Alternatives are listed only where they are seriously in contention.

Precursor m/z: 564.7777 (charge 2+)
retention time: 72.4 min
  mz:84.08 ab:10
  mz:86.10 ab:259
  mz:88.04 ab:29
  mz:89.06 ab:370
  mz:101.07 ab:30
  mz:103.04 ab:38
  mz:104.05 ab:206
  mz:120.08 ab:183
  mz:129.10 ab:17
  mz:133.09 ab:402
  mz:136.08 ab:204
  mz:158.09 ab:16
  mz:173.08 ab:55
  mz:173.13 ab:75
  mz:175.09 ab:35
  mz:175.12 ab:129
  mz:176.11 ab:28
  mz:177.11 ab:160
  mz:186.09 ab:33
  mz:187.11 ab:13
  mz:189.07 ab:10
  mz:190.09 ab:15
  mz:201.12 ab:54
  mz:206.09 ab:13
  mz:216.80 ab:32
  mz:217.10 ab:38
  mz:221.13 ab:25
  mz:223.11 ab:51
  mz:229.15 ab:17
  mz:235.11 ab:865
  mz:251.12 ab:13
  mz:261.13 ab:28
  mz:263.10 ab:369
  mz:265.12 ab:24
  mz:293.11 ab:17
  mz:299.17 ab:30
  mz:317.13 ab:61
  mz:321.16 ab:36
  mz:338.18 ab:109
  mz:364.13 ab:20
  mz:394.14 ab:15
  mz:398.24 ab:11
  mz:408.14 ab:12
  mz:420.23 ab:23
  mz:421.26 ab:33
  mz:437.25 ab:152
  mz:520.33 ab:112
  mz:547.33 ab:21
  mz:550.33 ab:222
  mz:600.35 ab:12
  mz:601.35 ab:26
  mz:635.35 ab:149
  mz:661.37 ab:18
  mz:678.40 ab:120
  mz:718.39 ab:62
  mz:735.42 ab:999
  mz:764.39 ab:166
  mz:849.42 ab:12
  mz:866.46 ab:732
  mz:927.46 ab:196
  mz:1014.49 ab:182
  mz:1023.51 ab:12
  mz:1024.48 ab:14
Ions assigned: [(175.12, "y1"), (338.18, "y2"), (437.25, "y3"), (550.33, "y4"), (678.40, "y5"), (735.42, "y6"), (866.46, "y7"), (263.10, "b2"), (394.14, "b3"), (158.09, "y1-17"), (321.16, "y2-17"), (420.23, "y3-17"), (661.37, "y5-17"), (718.39, "y6-17"), (849.42, "y7-17"), (88.04, "a1"), (235.11, "a2"), (186.09, "internal GQ"), (189.07, "internal MG"), (299.17, "internal GQI"), (317.13, "internal MGQ"), (398.24, "internal GQIV"), (86.10, "imm(L/I)"), (101.07, "imm(Q)"), (104.05, "imm(M)"), (120.08, "imm(F)"), (136.08, "imm(Y)")]
Best hit: DFMGQIVYR (high)
Calculated monoisotopic mass: 1127.5434 Da | Precursor mass error: -2.2 ppm | Intensity explained: 66% | Bond coverage: 7 of 8 | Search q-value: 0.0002 | Protein match: Membrane-associated transporter protein (SLC45A2, Q9UMX9) | Protein positions: 340-348 | Species: Homo sapiens | Neutral mass: 1127.541 Da | Order taken from the database: D1-F2
Another precursor seems to contribute: LSYEDVFVR (2+, m/z 564.29): b2 201.12, y3 421.26, y4 520.33, y5 635.35, y6 764.39, y7 927.46, y8 1014.49

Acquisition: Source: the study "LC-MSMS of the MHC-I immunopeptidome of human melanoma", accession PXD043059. This one is from Homo sapiens. Sample conditions: extract: MHC class I immunoprecipitated peptides. Sample preparation did not include digestion with a protease. For these measurements the instrument was orbitrap.